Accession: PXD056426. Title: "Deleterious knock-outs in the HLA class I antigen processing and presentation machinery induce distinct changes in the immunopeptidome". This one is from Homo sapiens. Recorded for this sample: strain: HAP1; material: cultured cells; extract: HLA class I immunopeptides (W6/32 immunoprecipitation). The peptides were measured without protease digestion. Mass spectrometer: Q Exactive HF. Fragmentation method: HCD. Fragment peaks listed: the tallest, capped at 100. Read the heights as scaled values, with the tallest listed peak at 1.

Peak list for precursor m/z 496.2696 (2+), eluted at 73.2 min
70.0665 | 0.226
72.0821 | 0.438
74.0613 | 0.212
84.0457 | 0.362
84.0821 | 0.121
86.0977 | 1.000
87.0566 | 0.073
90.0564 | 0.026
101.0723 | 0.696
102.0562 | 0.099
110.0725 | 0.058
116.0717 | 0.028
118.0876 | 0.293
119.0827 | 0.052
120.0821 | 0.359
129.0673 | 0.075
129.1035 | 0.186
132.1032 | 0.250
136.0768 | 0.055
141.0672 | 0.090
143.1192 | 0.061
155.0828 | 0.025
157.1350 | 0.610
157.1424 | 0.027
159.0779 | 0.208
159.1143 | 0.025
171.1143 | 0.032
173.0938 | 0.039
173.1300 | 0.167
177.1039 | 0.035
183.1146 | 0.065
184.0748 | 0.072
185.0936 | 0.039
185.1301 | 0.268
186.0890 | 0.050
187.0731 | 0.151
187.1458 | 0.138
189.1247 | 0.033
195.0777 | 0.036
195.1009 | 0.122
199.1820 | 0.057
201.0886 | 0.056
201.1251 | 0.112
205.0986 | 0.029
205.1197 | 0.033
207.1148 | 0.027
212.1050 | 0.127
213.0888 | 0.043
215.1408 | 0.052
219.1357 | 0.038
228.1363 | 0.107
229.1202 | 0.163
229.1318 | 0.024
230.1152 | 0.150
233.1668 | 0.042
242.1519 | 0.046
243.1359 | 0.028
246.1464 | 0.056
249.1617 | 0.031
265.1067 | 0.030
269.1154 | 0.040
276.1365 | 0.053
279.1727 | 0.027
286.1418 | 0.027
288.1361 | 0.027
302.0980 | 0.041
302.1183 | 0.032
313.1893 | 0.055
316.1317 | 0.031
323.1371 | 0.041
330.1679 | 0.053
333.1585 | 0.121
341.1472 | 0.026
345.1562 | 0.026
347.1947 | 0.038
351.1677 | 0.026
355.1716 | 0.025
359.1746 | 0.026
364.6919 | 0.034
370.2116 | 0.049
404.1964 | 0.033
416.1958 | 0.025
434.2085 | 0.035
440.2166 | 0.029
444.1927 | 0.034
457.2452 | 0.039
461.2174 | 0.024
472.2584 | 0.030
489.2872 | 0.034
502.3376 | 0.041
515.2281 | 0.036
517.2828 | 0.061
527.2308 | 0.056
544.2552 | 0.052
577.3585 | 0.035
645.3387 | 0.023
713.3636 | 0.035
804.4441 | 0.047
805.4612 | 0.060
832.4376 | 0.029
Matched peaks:
  118.0876 y1 +V
  246.1464 y2 +Q
  347.1947 y3 +T
  185.1301 b2 +AL
  313.1893 b3 +Q
  370.2116 b4 +G
  517.2828 b5 +F
  645.3387 b6 +Q
  228.1363 y2-H2O
  229.1202 y2-NH3
  330.1679 y3-NH3
  457.2452 y4-H2O
  157.1350 a2
  489.2872 a5
  333.1585 internal-QGF
  434.2085 internal-GFQT
  461.2174 internal-QGFQ
  72.0821 imm(V)
  74.0613 imm(T)
  84.0457 imm(Q-NH3)
  86.0977 imm(L/I)
  101.0723 imm(Q)
  120.0821 imm(F)
Proposed peptides:
* ALQGFQTQV [0.99]
Cleavages seen: 7 of 8 | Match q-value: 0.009 | Order not shown by the fragments: A1-L2